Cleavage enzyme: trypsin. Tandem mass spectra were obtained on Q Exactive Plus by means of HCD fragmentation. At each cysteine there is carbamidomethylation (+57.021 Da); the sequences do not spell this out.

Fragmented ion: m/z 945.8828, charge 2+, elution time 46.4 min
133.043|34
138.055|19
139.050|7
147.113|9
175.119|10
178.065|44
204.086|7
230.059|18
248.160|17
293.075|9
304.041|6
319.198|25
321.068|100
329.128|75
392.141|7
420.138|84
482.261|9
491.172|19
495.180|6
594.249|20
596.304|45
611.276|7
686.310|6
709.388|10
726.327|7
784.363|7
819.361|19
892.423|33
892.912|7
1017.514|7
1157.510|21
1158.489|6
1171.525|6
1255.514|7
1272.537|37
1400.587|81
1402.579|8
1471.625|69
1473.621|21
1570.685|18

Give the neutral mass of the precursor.
The expression (m/z − 1.00728) × 2 evaluates to 1889.751 Da.

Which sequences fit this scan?
1. CCVAGADCCQINYATK, probability 99%

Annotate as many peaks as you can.
321.068: b2 | 420.138: b3 | 1400.587: y12 | 1471.625: y13 | 596.304: y5 | 1272.537: y10 | 133.043: a1 | 319.198: y3 | 1157.510: y9 | 491.172: b4 | 1570.685: y14 | 248.160: y2 | 709.388: y6 | 147.113: y1 | 482.261: y4 | 293.075: a2 | 392.141: a3 | 1255.514: y10-NH3

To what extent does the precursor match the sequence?
Calculation gives m/z 945.8837, hence an error of -1.0 ppm.